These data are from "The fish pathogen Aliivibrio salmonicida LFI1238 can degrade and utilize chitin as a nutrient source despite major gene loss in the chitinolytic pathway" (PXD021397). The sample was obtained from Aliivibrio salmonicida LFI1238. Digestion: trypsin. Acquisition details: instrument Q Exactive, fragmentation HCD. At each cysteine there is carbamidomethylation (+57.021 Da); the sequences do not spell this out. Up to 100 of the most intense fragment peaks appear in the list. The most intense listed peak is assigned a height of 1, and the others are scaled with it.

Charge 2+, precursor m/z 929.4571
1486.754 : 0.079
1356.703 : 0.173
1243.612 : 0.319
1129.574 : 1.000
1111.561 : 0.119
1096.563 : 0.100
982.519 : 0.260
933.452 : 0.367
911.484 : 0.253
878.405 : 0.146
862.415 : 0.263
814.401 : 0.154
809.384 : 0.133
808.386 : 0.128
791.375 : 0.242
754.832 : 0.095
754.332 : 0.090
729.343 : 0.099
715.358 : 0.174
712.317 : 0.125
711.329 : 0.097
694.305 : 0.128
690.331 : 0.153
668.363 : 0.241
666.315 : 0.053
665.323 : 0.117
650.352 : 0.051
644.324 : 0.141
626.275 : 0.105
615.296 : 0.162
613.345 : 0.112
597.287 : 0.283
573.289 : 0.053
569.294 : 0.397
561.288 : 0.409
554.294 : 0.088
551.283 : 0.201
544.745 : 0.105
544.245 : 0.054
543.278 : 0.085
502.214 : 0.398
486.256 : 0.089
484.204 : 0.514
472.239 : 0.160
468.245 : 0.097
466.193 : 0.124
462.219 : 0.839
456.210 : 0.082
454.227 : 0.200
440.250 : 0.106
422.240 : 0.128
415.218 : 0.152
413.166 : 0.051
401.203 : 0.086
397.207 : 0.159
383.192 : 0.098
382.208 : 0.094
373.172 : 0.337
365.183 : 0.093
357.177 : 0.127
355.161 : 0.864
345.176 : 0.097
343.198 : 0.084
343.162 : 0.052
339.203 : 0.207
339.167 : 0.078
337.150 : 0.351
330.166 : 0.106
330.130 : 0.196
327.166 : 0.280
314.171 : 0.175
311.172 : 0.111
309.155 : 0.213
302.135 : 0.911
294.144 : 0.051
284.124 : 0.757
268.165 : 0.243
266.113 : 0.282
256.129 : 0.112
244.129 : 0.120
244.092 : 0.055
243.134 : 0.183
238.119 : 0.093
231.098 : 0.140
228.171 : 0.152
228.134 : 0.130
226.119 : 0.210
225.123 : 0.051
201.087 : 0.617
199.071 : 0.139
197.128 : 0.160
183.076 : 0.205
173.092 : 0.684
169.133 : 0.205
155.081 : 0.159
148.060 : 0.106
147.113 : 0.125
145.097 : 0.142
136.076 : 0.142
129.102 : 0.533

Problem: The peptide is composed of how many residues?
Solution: A total of 18 residues.

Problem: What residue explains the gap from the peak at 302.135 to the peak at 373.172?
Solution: The step is 71.037; alanine (A) has residue mass 71.037 and matches it.

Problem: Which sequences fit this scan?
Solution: EATAELNPVAATEVKDAE (very high)

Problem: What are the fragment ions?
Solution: y1 (148.06); int. PV-CO (169.13); a2 (173.09); b2-H2O (183.08); int. PV (197.13); b2 (201.09); int. EL-H2O (225.12); int. LN (228.13); int. VK (228.17); int. TE (231.10); int. EL (243.13); int. KD (244.13); int. PVA (268.17); b3-H2O (284.12); b3 (302.14); int. NPV (311.17); int. AEL (314.17); int. TEV (330.17); int. ELN-H2O (339.17); int. PVAA (339.20); int. VKD (343.20); a4 (345.18); b4-H2O (355.16); int. ELN (357.18); b4 (373.17); int. NPVA (382.21); int. ATEV (401.20); int. TAEL (415.22); int. PVAAT (440.25); int. ELNP (454.23); y4 (462.22); int. EVKD (472.24); b5-H2O (484.20); b5 (502.21); y5-H2O (543.28); y5 (561.29); int. PVAATE (569.29); b6-H2O (597.29); b6 (615.30); y6 (690.33); b7-H2O (711.33); b7-NH3 (712.32); b7 (729.34); y7 (791.38); b8-H2O (808.39); b8-H2O M+1 (809.38); y8 (862.42); y9 (933.45); y11-H2O (1111.56); y11 (1129.57); y12 (1243.61); y13 (1356.70)

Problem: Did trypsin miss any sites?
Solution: It contains 1, located after K15.

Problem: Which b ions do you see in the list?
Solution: b2, b3, b4, b5, b6 and b7.

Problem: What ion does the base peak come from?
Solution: Peak at m/z 1129.574, assigned y11: the last 11 residues (PVAATEVKDAE), charge 1+.